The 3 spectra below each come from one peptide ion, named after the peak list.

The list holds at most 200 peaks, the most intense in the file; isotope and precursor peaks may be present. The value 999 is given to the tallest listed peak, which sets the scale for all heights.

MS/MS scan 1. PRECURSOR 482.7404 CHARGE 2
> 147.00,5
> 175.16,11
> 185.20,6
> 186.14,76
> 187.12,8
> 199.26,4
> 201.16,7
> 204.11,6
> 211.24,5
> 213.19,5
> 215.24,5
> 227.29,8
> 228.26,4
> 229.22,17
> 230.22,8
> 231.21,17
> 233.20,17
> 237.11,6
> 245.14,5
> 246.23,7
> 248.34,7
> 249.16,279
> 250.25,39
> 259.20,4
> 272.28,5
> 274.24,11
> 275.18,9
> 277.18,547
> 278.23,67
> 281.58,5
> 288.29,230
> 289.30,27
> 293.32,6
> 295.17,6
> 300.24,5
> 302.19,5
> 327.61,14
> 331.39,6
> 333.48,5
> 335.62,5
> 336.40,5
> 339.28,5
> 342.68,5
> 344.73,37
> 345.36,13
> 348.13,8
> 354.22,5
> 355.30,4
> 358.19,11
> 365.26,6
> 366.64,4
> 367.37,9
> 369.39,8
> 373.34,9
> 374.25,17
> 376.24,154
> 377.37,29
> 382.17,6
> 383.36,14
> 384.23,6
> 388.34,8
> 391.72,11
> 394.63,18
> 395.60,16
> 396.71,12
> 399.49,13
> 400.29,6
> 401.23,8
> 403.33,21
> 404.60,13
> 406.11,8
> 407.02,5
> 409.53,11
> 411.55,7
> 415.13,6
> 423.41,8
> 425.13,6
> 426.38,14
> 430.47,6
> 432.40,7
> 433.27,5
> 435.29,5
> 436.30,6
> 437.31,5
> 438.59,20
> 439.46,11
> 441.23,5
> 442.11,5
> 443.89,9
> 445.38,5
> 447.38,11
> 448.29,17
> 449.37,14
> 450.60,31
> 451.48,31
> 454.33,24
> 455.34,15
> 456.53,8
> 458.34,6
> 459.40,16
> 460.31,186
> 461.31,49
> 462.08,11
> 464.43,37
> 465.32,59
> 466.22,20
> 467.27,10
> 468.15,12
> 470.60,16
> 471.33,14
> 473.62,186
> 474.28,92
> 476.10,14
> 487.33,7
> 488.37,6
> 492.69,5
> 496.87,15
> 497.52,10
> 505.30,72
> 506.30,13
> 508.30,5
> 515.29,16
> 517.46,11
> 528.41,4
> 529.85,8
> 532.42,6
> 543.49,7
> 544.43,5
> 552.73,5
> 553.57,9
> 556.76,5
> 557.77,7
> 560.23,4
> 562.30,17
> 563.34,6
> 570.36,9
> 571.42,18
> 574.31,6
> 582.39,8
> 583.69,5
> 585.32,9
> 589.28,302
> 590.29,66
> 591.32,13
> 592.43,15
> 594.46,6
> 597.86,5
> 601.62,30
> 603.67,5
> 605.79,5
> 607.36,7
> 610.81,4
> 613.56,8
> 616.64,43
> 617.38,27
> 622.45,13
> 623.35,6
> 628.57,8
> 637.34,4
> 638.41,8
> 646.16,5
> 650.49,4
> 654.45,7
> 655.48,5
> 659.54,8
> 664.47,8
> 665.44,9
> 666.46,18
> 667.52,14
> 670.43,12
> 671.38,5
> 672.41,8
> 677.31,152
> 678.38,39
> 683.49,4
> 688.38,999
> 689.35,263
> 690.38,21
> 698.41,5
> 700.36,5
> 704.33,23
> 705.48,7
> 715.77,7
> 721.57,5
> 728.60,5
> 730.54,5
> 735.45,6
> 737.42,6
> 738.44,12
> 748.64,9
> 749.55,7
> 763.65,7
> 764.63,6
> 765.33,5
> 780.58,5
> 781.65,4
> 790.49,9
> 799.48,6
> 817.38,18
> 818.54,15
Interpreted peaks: y2 +LR = 288.29, y3 +D = 403.33, y4 +G = 460.31, y5 +E = 589.28, y6 +V = 688.38, y6 2+ = 344.73, b2 +FE = 277.18, b3 +V = 376.24, b4 +E = 505.30, b6 +GD = 677.31, a2 = 249.16, parent-H2O 2+ = 473.62, b3 isotope = 377.37, y4 isotope = 461.31, b4 isotope = 506.30, y5 isotope = 590.29, b6 isotope = 678.38, y6 isotope = 689.35
Leading candidate: FEVEGDLR
How sure: 0.99
Bond coverage: 5 of 7; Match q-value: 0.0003

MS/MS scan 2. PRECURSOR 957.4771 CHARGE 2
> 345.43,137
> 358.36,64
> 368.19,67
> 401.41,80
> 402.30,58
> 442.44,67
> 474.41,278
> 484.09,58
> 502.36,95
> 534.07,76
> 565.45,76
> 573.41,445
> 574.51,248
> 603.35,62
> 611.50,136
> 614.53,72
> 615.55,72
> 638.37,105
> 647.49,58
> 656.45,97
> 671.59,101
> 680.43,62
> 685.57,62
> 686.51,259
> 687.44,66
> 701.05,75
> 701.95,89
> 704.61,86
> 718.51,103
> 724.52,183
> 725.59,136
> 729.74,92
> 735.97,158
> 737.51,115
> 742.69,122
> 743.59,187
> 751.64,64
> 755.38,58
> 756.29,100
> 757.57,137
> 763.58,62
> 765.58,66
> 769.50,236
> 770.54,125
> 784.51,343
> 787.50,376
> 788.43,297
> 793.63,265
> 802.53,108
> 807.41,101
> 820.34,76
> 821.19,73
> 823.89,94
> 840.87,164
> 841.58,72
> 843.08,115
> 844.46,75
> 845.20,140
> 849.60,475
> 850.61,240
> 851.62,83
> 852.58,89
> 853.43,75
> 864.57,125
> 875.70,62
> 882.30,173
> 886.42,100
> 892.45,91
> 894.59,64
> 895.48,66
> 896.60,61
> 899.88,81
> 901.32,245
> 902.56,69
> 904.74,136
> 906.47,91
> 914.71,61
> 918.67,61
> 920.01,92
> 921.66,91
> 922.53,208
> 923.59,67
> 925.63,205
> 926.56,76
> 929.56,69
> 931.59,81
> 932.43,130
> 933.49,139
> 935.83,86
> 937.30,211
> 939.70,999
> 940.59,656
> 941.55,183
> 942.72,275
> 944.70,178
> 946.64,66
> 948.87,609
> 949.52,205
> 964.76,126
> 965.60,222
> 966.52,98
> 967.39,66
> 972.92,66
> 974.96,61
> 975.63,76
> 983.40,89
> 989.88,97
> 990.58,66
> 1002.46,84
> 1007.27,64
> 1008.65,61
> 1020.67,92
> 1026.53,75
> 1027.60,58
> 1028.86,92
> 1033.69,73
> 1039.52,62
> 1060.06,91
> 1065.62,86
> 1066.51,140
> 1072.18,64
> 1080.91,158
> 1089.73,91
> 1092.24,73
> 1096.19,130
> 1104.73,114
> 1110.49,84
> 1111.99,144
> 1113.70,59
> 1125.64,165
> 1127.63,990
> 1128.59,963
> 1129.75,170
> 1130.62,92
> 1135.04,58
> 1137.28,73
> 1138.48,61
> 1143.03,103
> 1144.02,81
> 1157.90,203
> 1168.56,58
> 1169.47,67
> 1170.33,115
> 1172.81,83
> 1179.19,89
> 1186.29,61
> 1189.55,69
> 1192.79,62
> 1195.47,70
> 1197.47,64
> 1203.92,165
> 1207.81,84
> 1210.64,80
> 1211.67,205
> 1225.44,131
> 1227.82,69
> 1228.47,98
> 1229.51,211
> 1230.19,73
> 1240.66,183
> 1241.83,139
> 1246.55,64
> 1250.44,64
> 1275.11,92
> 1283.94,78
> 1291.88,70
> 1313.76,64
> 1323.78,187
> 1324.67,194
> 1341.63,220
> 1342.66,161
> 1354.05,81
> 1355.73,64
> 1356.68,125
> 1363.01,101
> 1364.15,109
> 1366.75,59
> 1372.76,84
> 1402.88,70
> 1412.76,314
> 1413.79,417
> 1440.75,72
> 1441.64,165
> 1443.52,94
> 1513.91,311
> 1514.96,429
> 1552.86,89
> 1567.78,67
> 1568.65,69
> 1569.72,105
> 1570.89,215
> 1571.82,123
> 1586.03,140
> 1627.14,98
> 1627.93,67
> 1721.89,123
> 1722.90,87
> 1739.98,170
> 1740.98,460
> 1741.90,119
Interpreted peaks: y3 +GLR = 345.43, y5 +VE = 573.41, y6 +I = 686.51, y7 +Y = 849.60, y9 +YD = 1127.63, y10 +I = 1240.66, y11 +D = 1355.73, y12 +G = 1412.76, y13 +T = 1513.91, y13 2+ = 757.57, b4 = 401.41, b5 +T = 502.36, b8 +GDI = 787.50, b10 +YD = 1065.62, b12 +YI = 1341.63, b13 +V = 1440.75, b14 +E = 1569.72, b16 +GL = 1739.98, y8-H2O = 946.64, b7-H2O = 656.45, b8-H2O = 769.50, b11-H2O = 1210.64, b16-H2O = 1721.89, y4 or a5 = 474.41, parent-H2O 2+ = 948.87, y6 isotope = 687.44, b8-H2O isotope = 770.54, y7 isotope = 850.61, y10 isotope = 1241.83, b12 isotope = 1342.66, b16-H2O isotope = 1722.90
Leading candidate: DTLATGDIYDYIVEGLR
How sure: 0.99
Bond coverage: 11 of 16; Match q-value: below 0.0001

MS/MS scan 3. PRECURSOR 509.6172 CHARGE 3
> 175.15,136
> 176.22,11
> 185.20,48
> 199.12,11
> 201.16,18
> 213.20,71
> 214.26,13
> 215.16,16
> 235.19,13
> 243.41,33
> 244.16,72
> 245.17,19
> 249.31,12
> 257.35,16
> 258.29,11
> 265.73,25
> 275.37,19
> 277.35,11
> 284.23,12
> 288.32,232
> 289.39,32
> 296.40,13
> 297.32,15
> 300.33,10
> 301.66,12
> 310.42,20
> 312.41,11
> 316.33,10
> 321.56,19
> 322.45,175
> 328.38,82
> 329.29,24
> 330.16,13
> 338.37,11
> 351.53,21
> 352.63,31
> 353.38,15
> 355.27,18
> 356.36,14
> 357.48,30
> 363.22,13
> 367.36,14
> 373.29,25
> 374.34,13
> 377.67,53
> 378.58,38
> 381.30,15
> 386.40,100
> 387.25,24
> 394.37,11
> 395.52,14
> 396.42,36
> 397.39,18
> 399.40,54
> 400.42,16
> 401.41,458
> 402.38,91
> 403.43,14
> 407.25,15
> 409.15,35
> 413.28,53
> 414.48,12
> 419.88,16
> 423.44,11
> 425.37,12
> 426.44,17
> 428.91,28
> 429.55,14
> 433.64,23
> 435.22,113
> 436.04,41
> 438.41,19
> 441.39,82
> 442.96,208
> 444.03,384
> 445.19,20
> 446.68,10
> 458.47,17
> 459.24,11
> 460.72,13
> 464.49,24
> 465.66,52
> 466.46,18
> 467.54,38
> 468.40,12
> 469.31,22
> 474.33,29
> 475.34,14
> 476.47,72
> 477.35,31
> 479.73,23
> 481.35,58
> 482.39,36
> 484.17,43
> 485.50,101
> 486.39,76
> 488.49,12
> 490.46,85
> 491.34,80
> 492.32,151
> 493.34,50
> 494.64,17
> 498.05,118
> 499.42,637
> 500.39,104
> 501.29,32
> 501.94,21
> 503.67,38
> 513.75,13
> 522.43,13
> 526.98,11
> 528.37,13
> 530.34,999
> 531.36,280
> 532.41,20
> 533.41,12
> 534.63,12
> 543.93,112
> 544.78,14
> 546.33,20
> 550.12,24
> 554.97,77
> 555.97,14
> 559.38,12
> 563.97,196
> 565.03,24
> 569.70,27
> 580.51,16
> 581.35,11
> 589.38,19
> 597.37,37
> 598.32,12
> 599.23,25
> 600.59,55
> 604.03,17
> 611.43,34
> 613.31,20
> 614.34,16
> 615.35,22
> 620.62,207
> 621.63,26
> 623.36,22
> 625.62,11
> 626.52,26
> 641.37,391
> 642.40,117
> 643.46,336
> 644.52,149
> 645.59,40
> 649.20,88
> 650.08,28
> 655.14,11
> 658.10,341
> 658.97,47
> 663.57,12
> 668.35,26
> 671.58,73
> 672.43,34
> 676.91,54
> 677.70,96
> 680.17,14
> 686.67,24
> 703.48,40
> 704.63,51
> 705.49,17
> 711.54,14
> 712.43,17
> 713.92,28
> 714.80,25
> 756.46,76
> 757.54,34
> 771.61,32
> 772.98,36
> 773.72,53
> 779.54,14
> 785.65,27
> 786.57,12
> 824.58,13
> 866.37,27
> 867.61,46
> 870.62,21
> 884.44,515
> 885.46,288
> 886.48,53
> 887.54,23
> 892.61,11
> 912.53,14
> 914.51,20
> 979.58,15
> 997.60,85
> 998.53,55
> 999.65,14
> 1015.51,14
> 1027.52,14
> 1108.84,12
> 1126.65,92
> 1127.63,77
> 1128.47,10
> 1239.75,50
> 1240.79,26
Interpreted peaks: y1 +R = 175.15, y2 +I = 288.32, y3 +L = 401.41, y4 +E = 530.34, y5 +L = 643.46, y5 2+ = 322.45, y6 2+ +Q = 386.40, y7 2+ +D = 444.03, y9 2+ +AE = 543.93, y11 2+ +DL = 658.10, b2 +VL = 213.20, b4 +DL = 441.39, b6 +AE = 641.37, b7 +D = 756.46, b8 +Q = 884.44, b8 2+ = 442.96, b9 2+ +L = 499.42, b10 +E = 1126.65, b10 2+ = 563.97, b11 +L = 1239.75, b11 2+ = 620.62, b9-H2O 2+ = 490.46, a2 = 185.20, y7-NH3 2+ or y7-H2O 2+ = 435.22, b9 or y8-H2O = 997.60, y3 isotope = 402.38, y4 isotope = 531.36, b6 isotope = 642.40, y5 isotope = 644.52, b7 isotope = 757.54, b8 isotope = 885.46, b10 isotope = 1127.63, b11 isotope = 1240.79
Leading candidate: VLDLAEDQLELIR
How sure: 0.99
Bond coverage: 9 of 12; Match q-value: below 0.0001

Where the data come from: Species in the dataset: Bathymodiolus thermophilus and Bathymodiolus azoricus. Conditions of this sample: material: gill tissue. Cleaved with trypsin. The fragment scans are low resolution (about ±0.5 m/z).